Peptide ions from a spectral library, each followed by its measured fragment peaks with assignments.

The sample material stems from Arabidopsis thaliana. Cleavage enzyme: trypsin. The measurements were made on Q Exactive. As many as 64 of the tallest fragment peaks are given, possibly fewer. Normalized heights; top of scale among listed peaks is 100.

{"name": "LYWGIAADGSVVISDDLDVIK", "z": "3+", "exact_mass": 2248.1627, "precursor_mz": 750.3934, "mz": [1232.628, 1215.649, 1193.636, 1133.535, 1116.605, 1034.495, 1017.539, 1006.432, 947.455, 904.455, 889.476, 881.435, 854.438, 832.418, 822.402, 817.436, 811.420, 775.401, 770.392, 758.355, 745.339, 740.336, 730.347, 704.374, 702.402, 662.323, 659.279, 645.269, 633.338, 605.342, 597.322, 585.271, 558.238, 546.202, 520.255, 492.259, 483.231, 474.290, 443.212, 431.177, 428.228, 386.179, 357.189, 343.161, 318.092, 284.137, 277.152, 260.195, 258.107, 249.159, 244.108, 242.149, 233.164, 229.117, 228.133, 213.159, 201.123, 199.179, 185.164, 183.132, 175.118, 171.112, 159.089, 147.112], "height": [5, 6, 29, 8, 31, 16, 69, 7, 6, 100, 7, 5, 5, 5, 4, 18, 9, 12, 5, 16, 8, 6, 4, 8, 13, 5, 6, 11, 13, 7, 21, 5, 5, 16, 9, 6, 5, 7, 6, 5, 5, 5, 4, 9, 5, 4, 12, 8, 8, 17, 6, 8, 5, 5, 7, 7, 11, 7, 10, 7, 8, 5, 17, 10], "ion": ["b12", "", "", "", "y10", "b10", "y9", "", "b9", "y8", "", "", "", "", "", "y7", "", "b7", "", "", "", "", "", "b6", "y6", "", "", "", "b5", "a5", "", "", "", "", "b4", "a4", "", "y4", "internal DLDV", "internal ISDD", "internal WGIA", "", "internal WGI", "", "internal SDD", "", "b2", "y2", "internal AAD", "a2", "internal WG", "internal GIA", "", "internal DL", "", "internal VI", "internal IS", "", "internal VI-CO", "", "", "internal GI", "imm(W)", "y1"]}
P(correct): 0.99

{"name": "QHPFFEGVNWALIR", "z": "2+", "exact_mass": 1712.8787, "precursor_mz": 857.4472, "mz": [1470.716, 1448.763, 1401.676, 1372.762, 1351.702, 1267.643, 1255.631, 1243.622, 1204.643, 1155.558, 1140.531, 1075.535, 1057.577, 1032.542, 1020.529, 963.559, 946.502, 928.535, 921.457, 915.005, 848.436, 784.408, 772.441, 724.890, 687.388, 677.337, 662.384, 612.293, 521.235, 493.222, 472.323, 465.224, 459.291, 392.198, 313.185, 294.180, 272.170, 267.106, 266.124, 265.118, 261.159, 249.098, 248.114, 245.128, 242.149, 238.127, 233.164, 221.103, 220.119, 217.134, 215.138, 204.134, 201.123, 199.108, 197.127, 185.164, 183.133, 175.118, 173.128, 171.112, 169.133, 166.061, 159.090, 147.112], "height": [2, 100, 5, 9, 9, 3, 2, 3, 13, 2, 2, 2, 12, 2, 2, 2, 2, 14, 2, 12, 26, 4, 3, 9, 3, 2, 2, 2, 2, 3, 2, 2, 2, 2, 2, 2, 3, 2, 10, 2, 3, 28, 17, 5, 3, 1, 5, 13, 10, 6, 2, 2, 4, 2, 2, 2, 3, 7, 3, 3, 2, 2, 6, 3], "ion": ["", "y12", "", "", "y11", "", "", "", "y10", "", "", "", "y9", "", "", "", "", "y8", "", "", "parent-H2O²⁺", "y13-H2O²⁺", "y6", "y12²⁺", "", "", "", "", "internal PFFE", "b4-NH3", "y4", "", "", "internal PFF", "", "", "", "", "b2", "", "", "b2-NH3", "b2-H2O", "internal PF", "", "a2", "", "", "", "internal PF-CO", "", "", "", "", "", "", "", "y1", "", "", "", "", "imm(W)", ""]}
P(correct): 0.99

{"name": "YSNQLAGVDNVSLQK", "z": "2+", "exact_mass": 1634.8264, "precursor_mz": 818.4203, "mz": [1436.767, 1410.687, 1307.716, 1282.597, 1276.650, 1254.670, 1194.634, 1143.636, 1095.563, 1066.517, 1030.551, 981.524, 959.514, 902.499, 808.923, 803.424, 801.497, 738.377, 705.848, 689.353, 688.395, 677.338, 660.295, 642.295, 639.334, 638.829, 606.287, 589.263, 585.260, 578.295, 574.353, 561.267, 511.250, 493.204, 480.279, 475.288, 475.203, 460.255, 443.223, 415.231, 402.282, 388.255, 382.172, 381.213, 365.146, 359.193, 356.193, 347.136, 330.140, 329.181, 313.186, 311.171, 275.171, 258.143, 251.102, 243.110, 242.150, 240.135, 234.145, 226.082, 201.122, 200.138, 199.180, 147.113], "height": [9, 20, 11, 5, 30, 10, 15, 40, 13, 9, 100, 6, 77, 10, 11, 30, 23, 5, 38, 14, 8, 13, 5, 5, 11, 9, 8, 5, 8, 5, 6, 6, 5, 19, 7, 25, 5, 5, 13, 4, 5, 7, 15, 7, 5, 6, 9, 4, 9, 9, 7, 5, 8, 9, 5, 24, 7, 9, 6, 6, 6, 8, 11, 8], "ion": ["", "", "", "", "", "y12-NH3", "", "y11", "", "", "y10", "", "y9", "y8", "", "y7", "", "", "", "", "y6", "", "b6-NH3", "", "", "", "b5", "b5-NH3", "", "a5", "y5", "", "", "b4", "", "y4", "", "", "internal SNQL", "", "", "y3", "", "", "b3", "", "internal NQL", "b3-H2O", "internal SNQ", "internal SLQ", "internal QLA", "internal SLQ-H2O", "y2", "y2-NH3", "b2", "internal NQ", "internal QL", "", "", "", "internal SL", "", "", "y1"]}
P(correct): 0.99

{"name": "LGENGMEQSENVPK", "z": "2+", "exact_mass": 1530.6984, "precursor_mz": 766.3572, "mz": [1385.650, 1308.628, 1288.552, 1271.525, 1232.590, 1209.578, 1158.489, 1118.513, 1096.501, 1061.484, 1057.436, 971.404, 933.432, 930.449, 801.412, 756.880, 710.848, 673.351, 634.772, 557.121, 509.238, 454.196, 414.197, 406.085, 358.007, 324.167, 301.114, 300.154, 293.087, 255.136, 253.845, 244.165, 230.861, 226.154, 225.098, 186.230, 171.113, 169.132, 147.113, 143.118], "height": [11, 11, 10, 11, 15, 24, 12, 35, 11, 11, 21, 9, 11, 43, 27, 11, 12, 31, 14, 8, 14, 12, 14, 8, 6, 27, 17, 8, 6, 6, 7, 100, 7, 7, 27, 6, 18, 5, 13, 6], "ion": ["", "", "b12", "b12-NH3", "", "", "", "y10", "", "y9", "b10-H2O", "", "", "y8", "y7", "", "", "y6", "", "", "", "b5-NH3", "b4", "", "", "", "internal GEN", "b3", "", "", "", "y2", "", "y2-H2O", "", "", "b2", "", "y1", "a2"]}
P(correct): 0.99

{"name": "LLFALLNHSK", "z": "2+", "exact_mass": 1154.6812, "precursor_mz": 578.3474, "mz": [1115.891, 929.525, 913.516, 912.493, 909.461, 838.426, 837.430, 807.354, 798.340, 782.451, 711.416, 691.361, 690.354, 660.374, 629.325, 598.326, 561.315, 485.248, 482.262, 468.220, 465.765, 465.262, 458.262, 448.230, 431.201, 374.243, 371.202, 332.197, 316.112, 285.160, 277.117, 261.160, 254.150, 245.076, 234.145, 227.175, 219.113, 217.082, 199.181, 191.117, 181.060, 175.119, 159.092, 147.112], "height": [10, 100, 4, 20, 77, 66, 30, 9, 18, 62, 33, 58, 24, 9, 9, 28, 43, 19, 13, 10, 19, 15, 8, 31, 10, 8, 20, 14, 35, 6, 9, 8, 7, 100, 15, 47, 22, 73, 77, 16, 18, 16, 8, 10], "ion": ["", "y8", "", "y8-NH3", "", "", "", "", "", "y7", "y6", "", "", "", "", "y5", "", "y4", "", "y4-NH3", "", "y8²⁺", "", "", "", "b3", "y3", "internal LFA", "", "", "", "", "", "", "y2", "b2", "", "", "a2", "", "", "", "", "y1"]}
P(correct): 0.99

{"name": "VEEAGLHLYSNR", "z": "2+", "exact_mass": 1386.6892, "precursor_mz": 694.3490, "mz": [1159.592, 1108.413, 1030.527, 1018.531, 1013.507, 959.505, 951.454, 934.526, 918.422, 902.477, 889.493, 833.389, 823.394, 821.434, 789.399, 736.365, 729.350, 722.356, 711.338, 684.837, 676.351, 661.882, 652.339, 644.815, 635.810, 623.306, 619.108, 580.297, 578.800, 574.287, 571.294, 560.279, 558.291, 539.258, 515.774, 504.729, 503.508, 495.276, 491.237, 480.257, 473.607, 468.221, 395.202, 376.194, 358.162, 357.181, 350.146, 312.139, 308.172, 289.161, 272.170, 267.109, 258.108, 251.149, 244.092, 241.083, 239.114, 229.117, 228.133, 214.119, 201.123, 185.142, 175.119, 147.113], "height": [51, 9, 67, 21, 11, 79, 13, 10, 13, 17, 38, 21, 25, 18, 100, 19, 10, 12, 10, 35, 21, 10, 80, 41, 22, 9, 9, 46, 13, 9, 43, 12, 19, 69, 43, 8, 7, 7, 11, 14, 7, 7, 36, 23, 21, 8, 13, 14, 8, 11, 13, 18, 7, 12, 9, 8, 27, 44, 7, 14, 47, 11, 31, 15], "ion": ["y10", "", "y9", "", "y9-NH3", "y8", "", "", "", "y7", "", "", "", "", "y6", "b7", "", "", "", "", "", "", "y5", "y11²⁺", "y11-H2O²⁺", "", "", "y10²⁺", "", "", "y10-H2O²⁺", "", "", "y4", "y9²⁺", "", "", "", "", "y8²⁺", "", "", "y6²⁺", "y3", "b3", "", "", "", "internal GLH", "y2", "", "", "internal EAG", "internal LH", "", "", "", "b2", "", "", "a2", "", "y1", ""]}
P(correct): 0.99